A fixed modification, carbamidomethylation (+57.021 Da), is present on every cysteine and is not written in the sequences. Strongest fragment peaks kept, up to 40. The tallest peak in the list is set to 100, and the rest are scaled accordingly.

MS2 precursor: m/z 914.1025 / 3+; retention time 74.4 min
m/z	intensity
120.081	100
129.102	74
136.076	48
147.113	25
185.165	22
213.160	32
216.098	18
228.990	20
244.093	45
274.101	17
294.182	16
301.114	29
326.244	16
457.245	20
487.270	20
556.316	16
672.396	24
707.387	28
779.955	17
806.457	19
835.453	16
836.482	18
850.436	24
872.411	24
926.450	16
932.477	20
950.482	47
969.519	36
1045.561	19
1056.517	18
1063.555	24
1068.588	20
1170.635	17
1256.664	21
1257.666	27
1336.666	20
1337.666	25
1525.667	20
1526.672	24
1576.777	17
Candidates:
1. NEGVETPYLLVFDEAHEYFPQSR (prob. 0.60)
2. something else (prob. 0.40)
Peak annotations:
| m/z | ion |
|---|---|
| 120.08 | imm(F) |
| 136.08 | imm(Y) |
| 216.10 | a2 |
| 244.09 | b2 |
| 301.11 | b3 |
| 326.24 | internal LLV |
| 487.27 | y4 |
| 926.45 | y7 |
| 1525.67 | y12 |
| 1526.67 | y12 isotope |
Probably co-isolated: KVETTLYDLTGDFSTVYVHLYFK, charge 3, m/z 913.80; its peaks: y1 147.11, y2 294.18, y3 457.25, b6 672.40, y5 707.39, y6 806.46, b7 835.45, b8 950.48, y7 969.52, y8 1068.59, y10 1256.66, b12 1336.67

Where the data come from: The sample: organism: Metallosphaera javensis; material: whole cells; treatment: none (host monoculture). Digest: trypsin. MS instrument: Orbitrap Exploris 480 | fragmentation: HCD.